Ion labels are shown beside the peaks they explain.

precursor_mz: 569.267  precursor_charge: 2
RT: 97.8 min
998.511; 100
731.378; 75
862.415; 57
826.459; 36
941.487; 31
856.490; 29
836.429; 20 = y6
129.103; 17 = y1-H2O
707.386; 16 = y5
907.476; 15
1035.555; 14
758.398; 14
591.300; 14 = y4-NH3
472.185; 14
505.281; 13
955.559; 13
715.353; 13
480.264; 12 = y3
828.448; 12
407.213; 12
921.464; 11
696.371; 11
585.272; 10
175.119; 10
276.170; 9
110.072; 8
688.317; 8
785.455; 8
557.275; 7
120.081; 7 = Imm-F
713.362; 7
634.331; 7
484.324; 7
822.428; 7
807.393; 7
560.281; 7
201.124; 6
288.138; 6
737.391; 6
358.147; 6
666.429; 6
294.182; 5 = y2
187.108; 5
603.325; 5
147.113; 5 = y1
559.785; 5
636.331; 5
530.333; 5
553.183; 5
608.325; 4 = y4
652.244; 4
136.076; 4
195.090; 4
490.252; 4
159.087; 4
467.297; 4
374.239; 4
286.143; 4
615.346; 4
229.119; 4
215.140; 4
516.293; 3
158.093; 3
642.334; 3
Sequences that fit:
1. DGEEVQWFK | 90%
Share of listed intensity explained: 13% | Backbone bonds with an ion: 6 of 8 | From protein: Uncharacterized protein (BN1205_001870, B6KHK6) | Protein positions: 147-155 | Organism: Toxoplasma gondii | Neutral mass: 1136.519 Da
Another precursor seems to contribute: FKMPEMNIK (2+, m/z 569.29): 276.170 b2 | 374.239 y3 | 407.213 b3 | 505.281 y4 | 731.378 y6 | 862.415 y7

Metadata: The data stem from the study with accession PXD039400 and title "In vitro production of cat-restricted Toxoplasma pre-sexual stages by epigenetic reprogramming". The study covers Homo sapiens and Toxoplasma gondii RH. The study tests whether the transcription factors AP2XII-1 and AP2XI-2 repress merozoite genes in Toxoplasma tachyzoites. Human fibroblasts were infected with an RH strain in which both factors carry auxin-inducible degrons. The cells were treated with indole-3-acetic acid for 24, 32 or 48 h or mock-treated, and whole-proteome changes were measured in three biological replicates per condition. Recorded for this sample: strain: RH AP2XII-1 mAID / AP2XI-2 mAID; material: infected human foreskin fibroblast cells; genotype: AP2XII-1 and AP2XI-2 conditional double knockdown (auxin-inducible degron); treatment: indole-3-acetic acid (AP2 depletion); time: 48 h; medium: DMEM with 10% fetal bovine serum. The protease here was trypsin. Spectra from Q Exactive HF.